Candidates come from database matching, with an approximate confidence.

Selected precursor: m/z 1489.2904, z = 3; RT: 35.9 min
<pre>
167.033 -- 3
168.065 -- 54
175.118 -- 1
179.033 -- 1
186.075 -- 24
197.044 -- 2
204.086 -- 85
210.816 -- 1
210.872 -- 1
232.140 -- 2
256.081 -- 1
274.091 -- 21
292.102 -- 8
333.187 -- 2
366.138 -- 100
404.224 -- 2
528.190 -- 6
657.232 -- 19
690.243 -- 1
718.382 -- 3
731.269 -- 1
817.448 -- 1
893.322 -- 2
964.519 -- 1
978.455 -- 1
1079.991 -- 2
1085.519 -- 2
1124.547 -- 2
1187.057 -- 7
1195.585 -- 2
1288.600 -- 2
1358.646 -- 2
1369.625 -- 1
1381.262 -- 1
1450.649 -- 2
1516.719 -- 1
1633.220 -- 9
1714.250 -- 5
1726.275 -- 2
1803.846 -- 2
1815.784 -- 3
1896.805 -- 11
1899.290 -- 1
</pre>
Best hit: ITPNNNGTYAC(+57.02)FVSNLATGR with an N-glycan of about 2296 Da, composition not settled (strong)
Interpreted peaks:
* 168.065 = HexNAc-2H2O oxonium
* 175.118 = y1
* 186.075 = HexNAc-H2O oxonium
* 204.086 = HexNAc oxonium
* 232.140 = y2
* 333.187 = y3
* 366.138 = HexHexNAc oxonium
* 404.224 = y4
* 528.190 = Hex2HexNAc oxonium
* 718.382 = y7
* 817.448 = y8
* 964.519 = y9
* 978.455 = y18^2
* 1085.519 = Y0^2
* 1124.547 = y10
* 1187.057 = Y1^2
* 1195.585 = y11
* 1288.600 = Y2^2
* 1358.646 = y12
* 1369.625 = Y3^2
* 1450.649 = Y4^2
* 1516.719 = y14

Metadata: Proteins were digested with trypsin. The data were collected using HCD fragmentation.